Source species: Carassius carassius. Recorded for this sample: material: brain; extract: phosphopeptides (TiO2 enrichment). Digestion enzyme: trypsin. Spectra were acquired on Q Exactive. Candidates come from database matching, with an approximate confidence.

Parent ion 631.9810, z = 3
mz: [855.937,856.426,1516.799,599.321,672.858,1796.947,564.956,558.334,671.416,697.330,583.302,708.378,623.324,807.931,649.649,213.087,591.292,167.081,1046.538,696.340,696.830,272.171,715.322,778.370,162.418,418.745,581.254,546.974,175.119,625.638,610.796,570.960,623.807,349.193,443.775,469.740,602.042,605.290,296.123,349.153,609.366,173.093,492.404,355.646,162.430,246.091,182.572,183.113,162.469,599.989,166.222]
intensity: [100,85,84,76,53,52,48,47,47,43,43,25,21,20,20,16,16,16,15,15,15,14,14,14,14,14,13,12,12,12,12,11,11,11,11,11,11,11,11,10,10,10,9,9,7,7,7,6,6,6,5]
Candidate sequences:
  LS(+79.97)PTAVEDDSKLSAKPR | 98%
Modified residues: phosphorylation on S2
Elemental formula: C77H133N22O31P
Monoisotopic mass: 1892.9245 Da
Intensity explained: 34%
Backbone bonds with an ion: 9 of 16
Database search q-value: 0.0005
Source protein: Sodium/potassium/calcium exchanger 2-like isoform X1 (LOC113098808, A0A6P6PF22)
Peak identities:
ion	m/z
y1+	175.119
y2+	272.171
y5+	558.334
y6+	671.416
y8++	443.775
y11++	623.324
y12++	672.858
y13++	708.378
y14+	1516.799
b2-H3PO4+	183.113
prec-H3PO4+++	599.321